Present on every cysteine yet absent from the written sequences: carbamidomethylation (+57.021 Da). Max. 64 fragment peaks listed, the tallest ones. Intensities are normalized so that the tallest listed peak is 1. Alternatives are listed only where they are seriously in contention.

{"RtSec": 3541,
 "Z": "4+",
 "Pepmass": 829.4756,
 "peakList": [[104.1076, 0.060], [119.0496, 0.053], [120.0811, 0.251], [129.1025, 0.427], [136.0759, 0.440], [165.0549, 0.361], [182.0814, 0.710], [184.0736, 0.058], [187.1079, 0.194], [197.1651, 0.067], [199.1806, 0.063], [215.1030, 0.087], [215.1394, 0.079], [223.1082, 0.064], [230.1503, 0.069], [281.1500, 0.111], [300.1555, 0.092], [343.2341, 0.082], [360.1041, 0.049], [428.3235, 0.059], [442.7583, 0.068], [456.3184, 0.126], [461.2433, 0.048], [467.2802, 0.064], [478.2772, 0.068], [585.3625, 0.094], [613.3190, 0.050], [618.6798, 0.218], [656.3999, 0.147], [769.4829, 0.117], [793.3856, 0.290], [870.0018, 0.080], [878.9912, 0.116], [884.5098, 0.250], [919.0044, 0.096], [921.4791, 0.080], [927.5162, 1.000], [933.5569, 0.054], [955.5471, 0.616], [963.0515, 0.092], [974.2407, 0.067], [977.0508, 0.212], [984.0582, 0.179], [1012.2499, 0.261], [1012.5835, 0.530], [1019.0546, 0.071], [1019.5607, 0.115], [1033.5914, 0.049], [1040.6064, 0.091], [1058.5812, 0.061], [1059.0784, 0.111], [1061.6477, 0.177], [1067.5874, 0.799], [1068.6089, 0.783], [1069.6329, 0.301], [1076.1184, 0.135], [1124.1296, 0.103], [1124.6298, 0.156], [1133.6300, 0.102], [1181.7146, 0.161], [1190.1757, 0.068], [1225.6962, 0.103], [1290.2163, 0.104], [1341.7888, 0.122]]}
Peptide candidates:
1) KTLIEALDAIIPPERPTDKPLRLPLQDVY (confident)
PTMs: none
Calculated mass: 3313.8650 Da
Precursor mass error: +2.5 ppm
Matched intensity: 50%
Bond coverage: 14 of 28
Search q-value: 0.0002
Residues whose order the peaks leave open: K1-T2, P13-D18, K19-D27
Fragment matches: immonium Y at 136.0759; y1 at 182.0814; internal DV-CO at 187.1079; internal DV at 215.1030; internal TL at 215.1394; b2 at 230.1503; y2 at 281.1500; internal ALD at 300.1555; b3 at 343.2341; a4 at 428.3235; b8++ at 442.7583; b4 at 456.3184; b9++ at 478.2772; b5 at 585.3625; b6 at 656.3999; b7 at 769.4829; b8 at 884.5098; b9 at 955.5471; b27+++ at 1012.2499; b27+++ isotope at 1012.5835; y17++ at 1019.0546; y17++ isotope at 1019.5607; y18-H2O++ at 1058.5812; y18-NH3++ at 1059.0784; y18++ at 1067.5874; y19++ at 1124.1296; y19++ isotope at 1124.6298; b11 at 1181.7146; y11 at 1341.7888

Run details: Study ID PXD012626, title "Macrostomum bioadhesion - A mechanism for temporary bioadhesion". This sample is of Macrostomum lignano origin. Conditions of this sample: strain: DV1; material: tail tissue; extract: deglycosylated. For digestion, Lys-N was used. Note that the data were acquired on Q Exactive with HCD fragmentation.